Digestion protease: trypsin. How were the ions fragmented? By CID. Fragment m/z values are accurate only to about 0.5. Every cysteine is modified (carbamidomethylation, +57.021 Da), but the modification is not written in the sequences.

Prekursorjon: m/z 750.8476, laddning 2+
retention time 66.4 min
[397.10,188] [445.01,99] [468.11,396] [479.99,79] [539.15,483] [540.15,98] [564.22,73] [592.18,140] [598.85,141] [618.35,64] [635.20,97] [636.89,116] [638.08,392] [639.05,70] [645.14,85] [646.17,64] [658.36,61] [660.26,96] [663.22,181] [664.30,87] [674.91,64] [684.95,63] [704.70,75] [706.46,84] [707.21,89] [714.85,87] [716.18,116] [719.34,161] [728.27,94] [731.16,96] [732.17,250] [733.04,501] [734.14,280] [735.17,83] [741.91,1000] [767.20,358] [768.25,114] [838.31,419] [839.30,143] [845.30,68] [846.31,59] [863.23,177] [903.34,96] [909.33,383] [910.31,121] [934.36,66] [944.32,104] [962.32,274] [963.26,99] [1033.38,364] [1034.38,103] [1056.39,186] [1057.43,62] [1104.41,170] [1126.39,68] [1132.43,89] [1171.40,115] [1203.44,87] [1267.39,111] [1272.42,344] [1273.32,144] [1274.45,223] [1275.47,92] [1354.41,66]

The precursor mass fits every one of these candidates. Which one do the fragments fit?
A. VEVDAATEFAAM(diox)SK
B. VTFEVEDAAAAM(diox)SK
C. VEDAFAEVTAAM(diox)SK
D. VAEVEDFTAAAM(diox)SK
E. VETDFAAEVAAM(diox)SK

Pick E, VETDFAAEVAAM(diox)SK. How many b and y ions does each candidate match? 10 for A, 8 for B, 10 for C, 8 for D and 21 for E.

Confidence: 90%
Labelled peaks:
* 397.10 = y3
* 468.11 = y4
* 539.15 = y5
* 638.08 = y6
* 767.20 = y7
* 838.31 = y8
* 909.33 = y9
* 1056.39 = y10
* 1171.40 = y11
* 1272.42 = y12
* 636.89 = y12++
* 445.01 = b4
* 592.18 = b5
* 663.22 = b6
* 863.23 = b8
* 962.32 = b9
* 1033.38 = b10
* 1104.41 = b11
* 1267.39 = b12
* 1354.41 = b13
* 645.14 = b6-H2O
* 716.18 = b7-H2O
* 845.30 = b8-H2O
* 944.32 = b9-H2O
* 564.22 = a5
* 635.20 = a6
* 934.36 = a9
* 741.91 = precursor-H2O++
* 540.15 = y5 isotope
* 639.05 = y6 isotope
* 664.30 = b6 isotope
* 768.25 = y7 isotope
* 839.30 = y8 isotope
* 910.31 = y9 isotope
* 963.26 = b9 isotope
* 1034.38 = b10 isotope
* 1057.43 = y10 isotope
* 1273.32 = y12 isotope